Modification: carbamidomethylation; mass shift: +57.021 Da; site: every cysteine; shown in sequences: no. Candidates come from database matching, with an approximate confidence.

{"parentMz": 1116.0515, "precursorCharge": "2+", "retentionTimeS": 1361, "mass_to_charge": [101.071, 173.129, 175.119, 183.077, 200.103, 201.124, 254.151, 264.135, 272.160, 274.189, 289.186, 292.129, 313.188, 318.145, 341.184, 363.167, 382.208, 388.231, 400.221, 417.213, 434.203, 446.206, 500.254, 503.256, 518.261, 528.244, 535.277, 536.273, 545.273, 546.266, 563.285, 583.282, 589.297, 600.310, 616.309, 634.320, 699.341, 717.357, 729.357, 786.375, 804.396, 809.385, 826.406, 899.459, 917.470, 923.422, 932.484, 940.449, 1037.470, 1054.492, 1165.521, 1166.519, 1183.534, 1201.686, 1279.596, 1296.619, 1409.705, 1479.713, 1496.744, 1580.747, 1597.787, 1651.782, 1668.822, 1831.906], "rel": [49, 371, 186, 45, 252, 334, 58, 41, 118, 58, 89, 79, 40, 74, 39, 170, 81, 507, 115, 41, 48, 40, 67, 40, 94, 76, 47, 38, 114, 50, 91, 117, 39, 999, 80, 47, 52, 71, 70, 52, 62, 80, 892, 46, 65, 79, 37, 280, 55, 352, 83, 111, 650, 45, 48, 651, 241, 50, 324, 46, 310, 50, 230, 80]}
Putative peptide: SIAQYATSLIENNPEPDNVR
Match confidence: very strong, 99%
Mods: none | Molecular formula: C95H151N27O35 | Monoisotopic mass: 2230.0866 Da | Cleavages seen: 18 of 19 | From protein: Methyl-accepting chemotaxis protein (VC_A0923, Q9KL26) | Protein positions: 90-109 | Organism: Vibrio cholerae | Neutral mass: 2230.088 Da
What each peak is: 101.071 [immonium Q]; 173.129 [a2]; 175.119 [y1]; 200.103 [int. AQ]; 201.124 [b2]; 254.151 [b3-H2O]; 264.135 [int. QY-CO]; 272.160 [b3]; 274.189 [y2]; 292.129 [int. QY]; 313.188 [int. IAQ]; 363.167 [int. AQY]; 382.208 [b4-H2O]; 388.231 [y3]; 400.221 [b4]; 434.203 [int. AQYA]; 503.256 [y4]; 545.273 [b5-H2O]; 563.285 [b5]; 583.282 [y5-NH3]; 600.310 [y5]; 616.309 [b6-H2O]; 634.320 [b6]; 717.357 [b7-H2O]; 729.357 [y6]; 804.396 [b8-H2O]; 809.385 [y7-NH3]; 826.406 [y7]; 917.470 [b9-H2O]; 923.422 [y8-NH3]; 940.449 [y8]; 1037.470 [y9-NH3]; 1054.492 [y9]; 1165.521 [y10-H2O]; 1166.519 [y10-NH3]; 1183.534 [y10]; 1279.596 [y11-NH3]; 1296.619 [y11]; 1409.705 [y12]; 1479.713 [y13-NH3]; 1496.744 [y13]; 1580.747 [y14-NH3]; 1597.787 [y14]; 1651.782 [y15-NH3]; 1668.822 [y15]

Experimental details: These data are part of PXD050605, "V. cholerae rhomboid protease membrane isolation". Organism of origin: Vibrio cholerae O1 biovar El Tor str. N16961. Enzyme: trypsin. Instrument for these spectra: Orbitrap Fusion Lumos.